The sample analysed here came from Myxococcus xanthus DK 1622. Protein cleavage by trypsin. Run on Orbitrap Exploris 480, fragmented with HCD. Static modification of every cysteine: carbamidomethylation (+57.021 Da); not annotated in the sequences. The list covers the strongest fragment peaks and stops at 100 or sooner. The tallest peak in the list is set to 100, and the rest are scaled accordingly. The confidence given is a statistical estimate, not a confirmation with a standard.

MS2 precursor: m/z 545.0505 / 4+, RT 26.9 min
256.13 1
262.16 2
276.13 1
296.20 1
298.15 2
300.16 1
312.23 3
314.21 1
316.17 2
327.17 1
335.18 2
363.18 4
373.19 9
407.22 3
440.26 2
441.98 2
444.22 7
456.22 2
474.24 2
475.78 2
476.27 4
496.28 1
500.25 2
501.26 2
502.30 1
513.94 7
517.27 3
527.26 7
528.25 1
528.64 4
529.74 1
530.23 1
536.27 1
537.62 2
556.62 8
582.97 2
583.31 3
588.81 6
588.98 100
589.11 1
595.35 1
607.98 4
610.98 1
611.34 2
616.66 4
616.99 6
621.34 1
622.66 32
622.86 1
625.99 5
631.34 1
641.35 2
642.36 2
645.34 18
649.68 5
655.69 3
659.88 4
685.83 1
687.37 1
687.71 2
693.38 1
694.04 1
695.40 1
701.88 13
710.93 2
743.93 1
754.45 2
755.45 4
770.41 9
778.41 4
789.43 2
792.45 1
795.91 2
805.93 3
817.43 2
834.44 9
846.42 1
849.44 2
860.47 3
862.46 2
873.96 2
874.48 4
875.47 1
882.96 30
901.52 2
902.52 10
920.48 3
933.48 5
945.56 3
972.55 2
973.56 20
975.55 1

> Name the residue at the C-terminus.
R (arginine).

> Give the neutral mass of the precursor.
2176.173 Da. Working: subtract the proton mass 1.00728 from the m/z, then multiply by 4.

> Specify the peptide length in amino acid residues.
Residue count: 20.

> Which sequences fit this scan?
VLVTPGAHILSFEVNRPGDR [0.99]

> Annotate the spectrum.
256.13	TPG internal
296.20	LVT-H2O internal
312.23	b3
314.21	LVT internal
327.17	TPGA internal
363.18	PGAH internal
407.22	y7++
444.22	y4
513.94	y13+++
536.27	y9-H2O++
537.62	y14+++
556.62	y15+++
588.98	y16+++
622.66	y17+++
645.34	y11++
655.69	y18+++
693.38	y19+++
701.88	y12++
770.41	y13++
789.43	b15++
805.93	y14++
834.44	y15++
873.96	y16-H2O++
882.96	y16++
933.48	y17++

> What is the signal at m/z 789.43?
Identity of m/z 789.43: b15++ - the first 15 residues (VLVTPGAHILSFEVN), charge 2+.

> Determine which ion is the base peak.
The signal at m/z 588.98 is annotated y16+++: the last 16 residues (PGAHILSFEVNRPGDR), charge 3+.